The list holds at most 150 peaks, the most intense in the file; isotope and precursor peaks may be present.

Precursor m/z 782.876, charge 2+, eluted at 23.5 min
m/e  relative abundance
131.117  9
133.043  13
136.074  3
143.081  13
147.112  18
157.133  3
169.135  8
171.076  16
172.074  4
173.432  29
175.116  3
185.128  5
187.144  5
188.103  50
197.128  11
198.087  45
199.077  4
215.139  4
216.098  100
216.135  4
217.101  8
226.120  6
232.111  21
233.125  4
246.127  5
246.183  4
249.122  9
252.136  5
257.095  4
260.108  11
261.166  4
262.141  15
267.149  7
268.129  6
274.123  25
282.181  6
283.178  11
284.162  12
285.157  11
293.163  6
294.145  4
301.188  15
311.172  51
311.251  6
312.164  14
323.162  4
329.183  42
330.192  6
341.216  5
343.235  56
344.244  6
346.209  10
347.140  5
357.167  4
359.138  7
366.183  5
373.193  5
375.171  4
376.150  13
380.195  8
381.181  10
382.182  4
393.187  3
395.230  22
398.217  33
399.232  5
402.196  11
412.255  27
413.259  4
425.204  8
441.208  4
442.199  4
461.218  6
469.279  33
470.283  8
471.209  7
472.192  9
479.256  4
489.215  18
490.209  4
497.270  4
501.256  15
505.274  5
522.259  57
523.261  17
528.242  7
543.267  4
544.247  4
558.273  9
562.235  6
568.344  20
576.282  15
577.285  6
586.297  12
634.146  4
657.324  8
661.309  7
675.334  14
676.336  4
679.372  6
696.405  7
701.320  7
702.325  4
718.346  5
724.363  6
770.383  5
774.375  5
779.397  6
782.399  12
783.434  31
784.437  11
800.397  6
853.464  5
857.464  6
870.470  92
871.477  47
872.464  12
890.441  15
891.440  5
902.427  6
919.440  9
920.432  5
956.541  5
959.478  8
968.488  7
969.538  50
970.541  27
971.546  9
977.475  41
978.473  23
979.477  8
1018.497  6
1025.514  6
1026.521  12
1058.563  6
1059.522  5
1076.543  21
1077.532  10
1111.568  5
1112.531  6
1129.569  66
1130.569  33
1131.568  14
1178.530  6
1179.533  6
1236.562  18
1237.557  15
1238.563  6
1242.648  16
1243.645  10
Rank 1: none found
Measured neutral mass: 1563.737 Da

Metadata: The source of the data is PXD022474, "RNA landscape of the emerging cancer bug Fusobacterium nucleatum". The sample was prepared from Fusobacterium nucleatum subsp. nucleatum ATCC 23726. The proteins underwent trypsin digestion. Spectra were recorded on Orbitrap Fusion using HCD fragmentation.